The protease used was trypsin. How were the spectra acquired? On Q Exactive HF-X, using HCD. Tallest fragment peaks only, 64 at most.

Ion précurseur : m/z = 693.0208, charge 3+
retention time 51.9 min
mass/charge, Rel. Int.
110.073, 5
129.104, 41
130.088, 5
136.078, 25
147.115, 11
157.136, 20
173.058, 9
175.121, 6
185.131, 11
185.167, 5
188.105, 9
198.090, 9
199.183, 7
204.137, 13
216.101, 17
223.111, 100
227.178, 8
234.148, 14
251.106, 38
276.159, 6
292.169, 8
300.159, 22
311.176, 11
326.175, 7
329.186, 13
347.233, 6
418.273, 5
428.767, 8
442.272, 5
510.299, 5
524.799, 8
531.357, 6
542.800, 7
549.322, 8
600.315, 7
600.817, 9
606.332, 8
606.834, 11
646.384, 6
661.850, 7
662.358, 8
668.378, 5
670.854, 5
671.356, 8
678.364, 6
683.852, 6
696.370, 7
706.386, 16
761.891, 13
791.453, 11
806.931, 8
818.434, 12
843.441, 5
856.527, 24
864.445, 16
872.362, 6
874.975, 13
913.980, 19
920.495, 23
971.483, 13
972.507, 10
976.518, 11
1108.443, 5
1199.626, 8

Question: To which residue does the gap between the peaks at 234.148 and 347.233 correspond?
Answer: The step is 113.085; leucine or isoleucine (L/I) has residue mass 113.084 and matches it.

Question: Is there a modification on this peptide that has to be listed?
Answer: No, none.

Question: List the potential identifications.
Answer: SYVDGGYHDNIPIDLAISK 0.99

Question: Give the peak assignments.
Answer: 147.115 y1; 234.148 y2; 347.233 y3; 418.273 y4; 531.357 y5; 646.384 y6; 856.527 y8; 428.767 y8²⁺; 668.378 y12²⁺; 806.931 y15²⁺; 864.445 y16²⁺; 913.980 y17²⁺; 251.106 b2; 1108.443 b10; 129.104 y1-H2O; 130.088 y1-NH3; 223.111 a2; 300.159 internal DLA; 326.175 internal PID; 510.299 internal PIDLA; 110.073 immonium H; 136.078 immonium Y